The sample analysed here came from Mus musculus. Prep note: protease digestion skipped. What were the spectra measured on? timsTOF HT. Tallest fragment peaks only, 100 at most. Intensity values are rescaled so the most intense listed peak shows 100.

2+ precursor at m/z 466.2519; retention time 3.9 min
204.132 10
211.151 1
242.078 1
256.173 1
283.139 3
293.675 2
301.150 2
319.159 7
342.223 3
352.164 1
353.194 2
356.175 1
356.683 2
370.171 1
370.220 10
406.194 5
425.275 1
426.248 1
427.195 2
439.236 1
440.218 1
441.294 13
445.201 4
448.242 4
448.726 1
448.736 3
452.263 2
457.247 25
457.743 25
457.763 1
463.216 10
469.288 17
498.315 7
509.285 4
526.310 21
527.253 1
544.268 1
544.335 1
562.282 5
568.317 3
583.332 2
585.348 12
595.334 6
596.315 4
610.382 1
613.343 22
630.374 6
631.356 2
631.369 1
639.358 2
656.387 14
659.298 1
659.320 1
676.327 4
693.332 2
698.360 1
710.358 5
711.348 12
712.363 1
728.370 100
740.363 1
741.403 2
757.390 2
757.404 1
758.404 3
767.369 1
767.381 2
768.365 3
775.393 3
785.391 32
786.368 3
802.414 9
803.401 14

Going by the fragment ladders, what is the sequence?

Taking the precursor at m/z 466.2519 with its charge of 2+, we get a neutral mass of 930.489 Da.

y ladder, starting at 19.018 for water plus a proton, read from the C-terminus:
y2 204.132: +185.114 = a gap, perhaps G + K
y3 319.159: +115.027 = D
y4 406.194: +87.035 = S
y5 463.216: +57.022 = G
y6 562.282: +99.066 = V
y7 676.327: +114.045 = N
y8 775.393: +99.066 = V
Remainder from the last y ion to MH+: 156.10 = R

The b-ion series, read from the N-terminus, with a start of 1.007 (one proton):
b? 370.220: +369.213 = a stretch of undetermined residues
b? 469.288: +99.068 = V
b? 526.310: +57.022 = G
b? 613.343: +87.033 = S
b? 728.370: +115.027 = D
b? 785.391: +57.021 = G
The whole peptide (MH+ - H2O) lies 128.09 above the last b ion, matching K

The spectrum is assigned to RVNVGSDGK, calculated mass 930.488 Da.

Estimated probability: 99%
Annotation: 204.132 [y2], 301.150 [y3-H2O], 319.159 [y3], 342.223 [a3], 353.194 [b3-NH3], 356.175 [b7-NH3++], 370.220 [b3], 406.194 [y4], 441.294 [a4], 445.201 [y5-H2O], 452.263 [b4-NH3], 457.247 [p-H2O++], 457.743 [p-NH3++], 463.216 [y5], 469.288 [b4], 498.315 [a5], 509.285 [b5-NH3], 526.310 [b5], 544.268 [y6-H2O], 562.282 [y6], 585.348 [a6], 595.334 [b6-H2O], 596.315 [b6-NH3], 613.343 [b6], 659.298 [y7-NH3], 676.327 [y7], 710.358 [b7-H2O], 711.348 [b7-NH3], 728.370 [b7], 757.390 [y8-H2O], 767.381 [b8-H2O], 768.365 [b8-NH3], 775.393 [y8], 785.391 [b8]